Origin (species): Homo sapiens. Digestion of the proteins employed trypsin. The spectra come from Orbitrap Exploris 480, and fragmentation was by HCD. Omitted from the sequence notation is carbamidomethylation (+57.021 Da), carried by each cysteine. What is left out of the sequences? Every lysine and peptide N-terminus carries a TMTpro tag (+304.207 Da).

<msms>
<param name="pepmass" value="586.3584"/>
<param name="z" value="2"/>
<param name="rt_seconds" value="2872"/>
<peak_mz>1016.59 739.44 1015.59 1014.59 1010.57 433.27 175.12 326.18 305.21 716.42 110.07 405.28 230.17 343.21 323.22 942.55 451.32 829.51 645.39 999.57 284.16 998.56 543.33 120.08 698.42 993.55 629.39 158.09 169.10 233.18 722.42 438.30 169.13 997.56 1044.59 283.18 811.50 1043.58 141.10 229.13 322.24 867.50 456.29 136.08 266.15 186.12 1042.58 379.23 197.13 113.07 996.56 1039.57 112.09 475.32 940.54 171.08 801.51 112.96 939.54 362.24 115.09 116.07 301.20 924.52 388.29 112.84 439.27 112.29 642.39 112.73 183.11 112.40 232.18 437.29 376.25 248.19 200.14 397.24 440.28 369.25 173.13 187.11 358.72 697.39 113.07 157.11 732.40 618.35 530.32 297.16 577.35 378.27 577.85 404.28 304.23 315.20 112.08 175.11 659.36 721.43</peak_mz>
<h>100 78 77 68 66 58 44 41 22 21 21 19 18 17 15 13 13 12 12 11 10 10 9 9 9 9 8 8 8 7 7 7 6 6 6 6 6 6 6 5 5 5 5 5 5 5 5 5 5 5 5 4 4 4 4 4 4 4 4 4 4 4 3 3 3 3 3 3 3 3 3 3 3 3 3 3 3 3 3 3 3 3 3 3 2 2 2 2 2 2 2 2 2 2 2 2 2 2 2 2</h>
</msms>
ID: QPVSLPAR [almost certain, 99%]
PTMs: only the fixed ones
Elemental formula: C46[13C]7H91N13[15N]2O14
Calculated mass: 1170.7045 Da
Error: -2.0 ppm
Matched intensity: 39%
Bonds covered: 6 of 7
Protein: Inactive carboxypeptidase-like protein X2 (CPXM2, Q8N436)
Residues: 736-743
Neutral mass: 1170.702 Da
Order not shown by the fragments: P6-A7
Fragment matches: 112.09: immonium R-17, 157.11: y1-18, 158.09: y1-17, 175.12: y1, 229.13: y2-17, 266.15: int. PVS-18, 284.16: int. PVS, 305.21: cleaved tag, 326.18: y3-17, 343.21: y3, 397.24: int. PVSL, 405.28: a1, 433.27: b1, 439.27: y4-17, 456.29: y4, 530.32: b2, 543.33: y5, 577.35: precursor-18^2, 577.85: precursor-17^2, 629.39: b3, 642.39: y6, 698.42: b4-18, 716.42: b4, 721.43: y7-18, 722.42: y7-17, 739.44: y7, 801.51: a5, 811.50: b5-18, 829.51: b5